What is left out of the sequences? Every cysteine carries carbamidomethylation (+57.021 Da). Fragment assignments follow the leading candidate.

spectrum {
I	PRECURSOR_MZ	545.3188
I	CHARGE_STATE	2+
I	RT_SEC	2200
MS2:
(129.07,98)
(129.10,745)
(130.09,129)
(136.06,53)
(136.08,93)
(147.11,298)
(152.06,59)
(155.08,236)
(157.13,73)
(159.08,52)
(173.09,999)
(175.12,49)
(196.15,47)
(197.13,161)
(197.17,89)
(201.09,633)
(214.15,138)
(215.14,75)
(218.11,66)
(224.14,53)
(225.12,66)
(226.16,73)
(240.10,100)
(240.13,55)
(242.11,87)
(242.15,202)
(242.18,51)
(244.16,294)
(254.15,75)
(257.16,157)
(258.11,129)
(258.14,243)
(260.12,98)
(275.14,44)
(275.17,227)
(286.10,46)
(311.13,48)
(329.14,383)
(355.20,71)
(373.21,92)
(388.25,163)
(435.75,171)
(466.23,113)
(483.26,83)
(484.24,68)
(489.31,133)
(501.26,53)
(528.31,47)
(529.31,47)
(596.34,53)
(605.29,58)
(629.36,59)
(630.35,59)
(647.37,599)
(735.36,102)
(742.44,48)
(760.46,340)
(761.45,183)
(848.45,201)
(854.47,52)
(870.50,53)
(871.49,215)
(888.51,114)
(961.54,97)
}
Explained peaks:
  129.10 y1-18
  130.09 y1-17
  136.08 Imm-Y
  147.11 y1
  226.16 y2-18
  242.18 b2
  244.16 y2
  735.36 y7
  848.45 y8
  961.54 y9
Ranking: {"KLLAEAGYPK": 0.90}
PTMs: none | Monoisotopic mass: 1088.6230 Da | Precursor mass error: +0.0 ppm | Matched intensity: 21%

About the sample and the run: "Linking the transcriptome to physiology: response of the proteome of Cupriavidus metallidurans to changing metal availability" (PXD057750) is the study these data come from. Origin (species): Cupriavidus metallidurans CH34. Experimental condition: medium: Tris-buffered mineral salt medium with sodium gluconate. The digesting enzyme was trypsin. For these measurements the instrument was Orbitrap Exploris 480 and fragmentation was done by HCD.